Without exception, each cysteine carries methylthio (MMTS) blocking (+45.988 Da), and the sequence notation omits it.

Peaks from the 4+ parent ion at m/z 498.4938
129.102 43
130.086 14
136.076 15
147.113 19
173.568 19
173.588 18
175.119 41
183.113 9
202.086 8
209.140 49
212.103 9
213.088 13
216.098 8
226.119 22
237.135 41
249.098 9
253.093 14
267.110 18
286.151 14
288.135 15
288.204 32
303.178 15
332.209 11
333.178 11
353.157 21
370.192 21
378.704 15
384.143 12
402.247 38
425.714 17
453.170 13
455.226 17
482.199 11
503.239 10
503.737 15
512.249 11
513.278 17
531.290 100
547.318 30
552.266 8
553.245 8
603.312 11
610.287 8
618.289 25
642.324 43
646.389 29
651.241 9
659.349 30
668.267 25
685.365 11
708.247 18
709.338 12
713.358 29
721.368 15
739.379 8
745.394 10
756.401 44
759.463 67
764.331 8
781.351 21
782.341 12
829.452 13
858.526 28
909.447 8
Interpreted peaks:
- 175.12: y1 +R
- 303.18: y2 +Q
- 402.25: y3 +V
- 531.29: y4 +E
- 659.35: y5 +Q
- 756.40: y6 +P
- 378.70: y6²⁺
- 216.10: b2 +TN
- 353.16: b3 +H
- 482.20: b4 +E
- 553.25: b5 +A
- 668.27: b6 +D
- 781.35: b7 +L
- 909.45: b8 +K
- 455.23: b8²⁺
- 512.25: b9²⁺ +N
- 618.29: b11²⁺ +PD
- 286.15: y2-NH3
- 513.28: y4-H2O
- 642.32: y5-NH3
- 739.38: y6-NH3
- 370.19: y6-NH3²⁺
- 651.24: b6-NH3
- 764.33: b7-NH3
- 503.24: b9-H2O²⁺
- 503.74: b9-NH3²⁺
- 552.27: b10-NH3²⁺
- 212.10: internal NP
- 213.09: internal PD
- 226.12: internal PQ
- 249.10: internal HE-H2O
- 267.11: internal HE
Likeliest peptide: TNHEADLKNPDPQEVQR (high)
Modified residues: none
Molecular formula: C82H131N27O31
Monoisotopic mass: 1989.9504 Da
Backbone bonds with an ion: 14 of 16
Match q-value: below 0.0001
Order not fixed by the main ion series: T1-N2, P10-D11

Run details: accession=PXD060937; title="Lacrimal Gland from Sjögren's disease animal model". The origin of the sample is Mus musculus. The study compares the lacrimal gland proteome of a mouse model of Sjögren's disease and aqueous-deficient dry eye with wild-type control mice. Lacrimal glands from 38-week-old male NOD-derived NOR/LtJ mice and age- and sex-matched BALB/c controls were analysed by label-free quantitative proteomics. Conditions of this sample: material: lacrimal gland; strain: BALB/c; health: healthy control; time: 38 weeks of age; extract: urea lysate, S-Trap tryptic digest. Protease: trypsin. Which instrument and fragmentation? Orbitrap Fusion ETD and HCD.